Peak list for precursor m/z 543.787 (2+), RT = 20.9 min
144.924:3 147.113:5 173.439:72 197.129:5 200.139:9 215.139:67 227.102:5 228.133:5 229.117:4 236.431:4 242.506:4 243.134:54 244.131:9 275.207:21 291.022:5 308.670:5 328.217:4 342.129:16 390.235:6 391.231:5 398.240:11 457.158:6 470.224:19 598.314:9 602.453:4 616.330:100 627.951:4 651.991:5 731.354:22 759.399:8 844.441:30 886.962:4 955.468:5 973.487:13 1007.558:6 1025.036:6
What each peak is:
mz,ion
147.113,y1
275.207,y2
390.235,y3
616.330,y5
308.670,y5^2
731.354,y6
844.441,y7
973.487,y8
243.134,b2
598.314,y5-H2O
955.468,y8-H2O
215.139,a2
227.102,internal PE
229.117,internal ID
244.131,internal DK
342.129,internal DPE
457.158,internal DPED
470.224,internal PEDK
Interpretation: LEIDPEDKK
Confidence: firm
Elemental formula: C47H79N11O18
Calculated mass: 1085.5605 Da
Order taken from the database: P5-E6

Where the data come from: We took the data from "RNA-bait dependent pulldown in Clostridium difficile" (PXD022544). Organism of origin: Clostridioides difficile 630. Experimental condition: strain: 630; material: cell lysate; extract: RNA-bait pull-down eluate (streptavidin beads). Protein cleavage by trypsin. Recorded with HCD fragmentation (instrument: Orbitrap Fusion).